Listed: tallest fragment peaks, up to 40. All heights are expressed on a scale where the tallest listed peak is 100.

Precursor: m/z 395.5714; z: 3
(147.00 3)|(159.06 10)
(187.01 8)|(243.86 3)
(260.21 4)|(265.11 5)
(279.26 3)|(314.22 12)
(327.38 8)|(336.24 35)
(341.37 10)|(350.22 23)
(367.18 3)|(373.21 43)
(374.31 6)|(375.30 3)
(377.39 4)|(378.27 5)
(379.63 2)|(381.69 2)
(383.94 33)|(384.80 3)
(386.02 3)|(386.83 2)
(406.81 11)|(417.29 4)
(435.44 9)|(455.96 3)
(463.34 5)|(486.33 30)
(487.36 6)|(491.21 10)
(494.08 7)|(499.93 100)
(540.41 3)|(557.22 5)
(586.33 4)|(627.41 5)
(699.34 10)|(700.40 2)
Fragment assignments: {"y(1) +K": 147.00, "y(2) +I": 260.21, "y(3) +L": 373.21, "y(4) +L": 486.33, "y(7)++ +RNL": 435.44, "y(8)++ +E": 499.93, "b(2) +DA": 187.01, "b(5) +ERN": 586.33, "b(6) +L": 699.34, "b(6)++": 350.22, "b(7)++ +L": 406.81, "b(8)++ +L": 463.34, "b(6)-H2O++": 341.37, "a(2)": 159.06, "y(8)-NH3++ or y(8)-H2O++": 491.21, "y(3) 13C": 374.31, "y(4) 13C": 487.36, "b(6) 13C": 700.40}
Matches:
- DAERNLLLIK - 0.99
Elemental formula: C52H93N15O16; Theoretical neutral mass: 1183.6925 Da; Bonds covered: 7 of 9; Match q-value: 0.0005; Source protein: Large ribosomal subunit protein uL3 (rplC, P42920)

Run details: Derived from Bacillus subtilis subsp. subtilis str. 168. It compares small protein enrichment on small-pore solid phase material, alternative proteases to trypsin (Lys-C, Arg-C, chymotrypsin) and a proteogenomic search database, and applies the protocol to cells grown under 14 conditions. Experimental condition: strain: 168 trp+; material: cells (intracellular proteins); extract: Lys-C digest; method: LTQ Orbitrap Elite, CID. Proteins were cut into peptides with trypsin. Fragmentation | CID. Fragment tolerance: 0.5 m/z.